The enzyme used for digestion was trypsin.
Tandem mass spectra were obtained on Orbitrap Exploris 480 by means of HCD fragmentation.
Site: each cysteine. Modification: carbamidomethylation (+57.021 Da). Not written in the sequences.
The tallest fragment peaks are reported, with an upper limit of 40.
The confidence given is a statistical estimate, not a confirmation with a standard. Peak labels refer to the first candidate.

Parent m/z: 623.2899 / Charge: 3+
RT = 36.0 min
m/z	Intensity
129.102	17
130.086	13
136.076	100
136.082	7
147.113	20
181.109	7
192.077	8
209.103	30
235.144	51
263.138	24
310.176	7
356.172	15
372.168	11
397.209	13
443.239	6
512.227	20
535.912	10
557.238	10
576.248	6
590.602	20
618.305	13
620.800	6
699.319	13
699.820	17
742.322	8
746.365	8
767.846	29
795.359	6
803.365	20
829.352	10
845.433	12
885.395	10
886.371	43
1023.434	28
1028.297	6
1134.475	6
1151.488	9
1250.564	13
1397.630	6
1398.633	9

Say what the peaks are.
Y immonium (136.076), a2+ (235.144), y8+ (886.371), int. AH (209.103), y13++ (767.846), y9+ (1023.434), b2+ (263.138), y9++ (512.227), y1+ (147.113), y14++ (803.365), y12++ iso1 (699.820), y1-H2O+ (129.102), int. AHF (356.172), y1-NH3+ (130.086), y12++ (699.319), y11+ (1250.564), b5+ (618.305), y3+ (397.209), b7+ (845.433), int. YAH (372.168), y7+ (829.352), y14+++ (535.912), y4+ (557.238), y12+ iso1 (1398.633), y10+ (1151.488), y6+ (742.322), int. AH-CO (181.109), y2+ (310.176), y10++ (576.248), y10-NH3+ (1134.475), b11++ (620.800), y12+ (1397.630)

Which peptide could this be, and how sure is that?
VYAHFVQHGSNACSYK, probability 99%